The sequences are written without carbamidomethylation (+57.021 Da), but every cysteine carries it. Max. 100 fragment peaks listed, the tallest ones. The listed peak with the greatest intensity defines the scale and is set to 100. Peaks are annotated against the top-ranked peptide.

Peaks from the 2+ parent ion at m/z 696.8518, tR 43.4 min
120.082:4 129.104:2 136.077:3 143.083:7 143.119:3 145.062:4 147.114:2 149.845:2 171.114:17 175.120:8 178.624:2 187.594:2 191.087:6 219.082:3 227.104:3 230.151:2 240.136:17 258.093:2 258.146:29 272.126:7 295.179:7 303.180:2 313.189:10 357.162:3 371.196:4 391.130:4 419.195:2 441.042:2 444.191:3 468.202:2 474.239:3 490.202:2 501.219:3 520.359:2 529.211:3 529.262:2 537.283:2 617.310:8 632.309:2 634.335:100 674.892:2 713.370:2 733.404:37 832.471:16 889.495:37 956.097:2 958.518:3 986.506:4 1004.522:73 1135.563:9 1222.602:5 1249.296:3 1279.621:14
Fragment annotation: 120.082 Imm-F; 143.119 a2; 145.062 int. GS; 171.114 b2; 175.120 y1; 191.087 int. SM-CO; 219.082 int. SM; 230.151 a3; 240.136 b3-H2O; 258.146 b3; 272.126 int. N[Deamidated]GV; 303.180 y2; 371.196 int. N[Deamidated]GVV; 391.130 int. GSMN[Deamidated]; 537.283 y4; 617.310 y5-NH3; 634.335 y5; 733.404 y6; 832.471 y7; 889.495 y8; 986.506 y9-H2O; 1004.522 y9; 1135.563 y10; 1222.602 y11; 1279.621 y12
Ranking: {"IGSMN[Deamidated]GVVPSFQR": "99%"}
Modified residues: deamidation on N5 | Intensity explained: 83% | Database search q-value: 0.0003 | From protein: Dedicator of cytokinesis protein 3 isoform X1 (LOC113502591, A0A7E5WH49) | Protein positions: 592-604 | Order not shown by the fragments: S10-F11

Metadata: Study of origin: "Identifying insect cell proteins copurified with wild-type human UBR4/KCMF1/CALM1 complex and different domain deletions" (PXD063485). Taxon: Trichoplusia ni. Sample conditions: strain: High Five cells; material: purified recombinant human UBR4/KCMF1/CALM1 complex with copurified insect proteins; extract: HisTrap affinity and size-exclusion purification. The sample was digested using trypsin. Spectra from Orbitrap Exploris 480, fragmentation method HCD.